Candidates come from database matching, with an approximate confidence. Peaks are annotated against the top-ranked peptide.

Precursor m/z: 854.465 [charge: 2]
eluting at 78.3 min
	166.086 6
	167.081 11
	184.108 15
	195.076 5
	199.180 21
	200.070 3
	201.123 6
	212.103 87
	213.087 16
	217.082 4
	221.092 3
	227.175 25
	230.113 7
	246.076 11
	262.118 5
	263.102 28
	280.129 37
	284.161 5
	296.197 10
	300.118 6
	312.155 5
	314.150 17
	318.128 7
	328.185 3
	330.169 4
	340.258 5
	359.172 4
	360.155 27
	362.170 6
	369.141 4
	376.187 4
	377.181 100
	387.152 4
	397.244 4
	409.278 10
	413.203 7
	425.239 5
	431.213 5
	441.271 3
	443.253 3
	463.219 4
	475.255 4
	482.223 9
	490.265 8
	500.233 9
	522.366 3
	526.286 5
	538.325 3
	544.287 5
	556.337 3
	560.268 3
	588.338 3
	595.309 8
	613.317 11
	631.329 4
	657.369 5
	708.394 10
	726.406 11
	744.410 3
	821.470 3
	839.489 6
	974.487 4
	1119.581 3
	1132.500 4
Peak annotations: y1 = 166.086 | y2 = 280.129 | y3 = 377.181 | y4 = 490.265 | b2 = 227.175 | b3 = 340.258 | b5 = 556.337 | b7 = 744.410 | b10 = 1119.581 | y2-H2O = 262.118 | y2-NH3 = 263.102 | y3-H2O = 359.172 | y3-NH3 = 360.155 | b4-H2O = 409.278 | b5-H2O = 538.325 | b7-H2O = 726.406 | b8-H2O = 839.489 | a2 = 199.180 | int PN-CO = 184.108 | int LS = 201.123 | int PN = 212.103 | int SE = 217.082 | int SET-H2O = 300.118 | int SET = 318.128 | int DVL = 328.185 | int FDV = 362.170 | int IFD = 376.187 | int DVLP = 425.239 | int LSET = 431.213 | int SIFD = 463.219 | int IFDV = 475.255
Best match: LILSETSIFDVLPNF [high, 99%]
Mods: none
Elemental formula: C81H126N16O24
Backbone bonds with an ion: 9 of 14
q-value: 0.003
Source protein: Acetyl-CoA carboxylase 1 (ACACA, Q13085)
Residues: 1123-1137
Species: Homo sapiens
Precursor neutral mass: 1706.915 Da
Order not shown by the fragments: S4-E5, T6-S7, I8-D10

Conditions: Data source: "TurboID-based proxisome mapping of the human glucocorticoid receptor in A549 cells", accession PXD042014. This one is from Homo sapiens. Proteins were proteolysed with trypsin. Fragmentation by HCD; spectra measured on Q Exactive HF.